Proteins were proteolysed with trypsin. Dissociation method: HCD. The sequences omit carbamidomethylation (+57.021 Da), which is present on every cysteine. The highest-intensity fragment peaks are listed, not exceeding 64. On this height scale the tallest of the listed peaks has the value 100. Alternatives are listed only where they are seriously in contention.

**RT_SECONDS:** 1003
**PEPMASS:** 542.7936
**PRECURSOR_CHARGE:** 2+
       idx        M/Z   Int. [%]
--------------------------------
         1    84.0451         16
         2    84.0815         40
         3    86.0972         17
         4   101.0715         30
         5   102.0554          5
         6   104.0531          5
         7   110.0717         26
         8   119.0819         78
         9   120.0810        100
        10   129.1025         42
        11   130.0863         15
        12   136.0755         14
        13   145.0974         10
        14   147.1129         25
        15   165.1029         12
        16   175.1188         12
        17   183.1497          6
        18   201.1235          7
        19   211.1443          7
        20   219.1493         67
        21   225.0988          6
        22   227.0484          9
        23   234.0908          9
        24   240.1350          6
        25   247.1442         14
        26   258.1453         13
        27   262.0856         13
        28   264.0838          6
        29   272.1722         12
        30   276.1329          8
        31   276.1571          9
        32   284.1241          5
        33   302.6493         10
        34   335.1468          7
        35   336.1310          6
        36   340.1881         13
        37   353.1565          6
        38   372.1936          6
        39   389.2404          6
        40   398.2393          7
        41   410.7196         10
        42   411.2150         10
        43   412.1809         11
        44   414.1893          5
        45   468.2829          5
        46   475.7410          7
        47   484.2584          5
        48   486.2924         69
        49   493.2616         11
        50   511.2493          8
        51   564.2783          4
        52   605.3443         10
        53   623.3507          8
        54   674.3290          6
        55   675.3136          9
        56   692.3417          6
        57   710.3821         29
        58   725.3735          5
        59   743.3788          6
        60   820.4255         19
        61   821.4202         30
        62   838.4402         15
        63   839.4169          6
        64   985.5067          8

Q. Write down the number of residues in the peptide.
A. Peptide length = 9 residues.

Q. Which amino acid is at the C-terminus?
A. K, lysine.

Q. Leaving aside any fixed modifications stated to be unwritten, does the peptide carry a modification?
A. Modifications to report: none.

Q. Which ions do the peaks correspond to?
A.
84.0451 → E-H2O immonium
84.0815 → K-NH3 immonium
86.0972 → L/I immonium
101.0715 → Q immonium
102.0554 → E immonium
110.0717 → H immonium
120.0810 → F immonium
129.1025 → y1-H2O
130.0863 → y1-NH3
147.1129 → y1
183.1497 → int. PL-CO
211.1443 → int. PL
219.1493 → a2
225.0988 → int. SH
247.1442 → b2
258.1453 → y2-H2O
276.1329 → int. FQ
276.1571 → y2
335.1468 → int. QSH-H2O
340.1881 → int. PLE
353.1565 → int. QSH
389.2404 → y3
410.7196 → y7-H2O^2
411.2150 → y7-NH3^2
468.2829 → y4-H2O
484.2584 → y8-H2O^2
486.2924 → y4
493.2616 → y8^2
605.3443 → y5-H2O
623.3507 → y5
710.3821 → y6
820.4255 → y7-H2O
821.4202 → y7-NH3
838.4402 → y7
985.5067 → y8

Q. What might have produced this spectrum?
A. VFQSHPLEK
Match probability: 0.99

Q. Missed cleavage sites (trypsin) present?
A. Count: 0.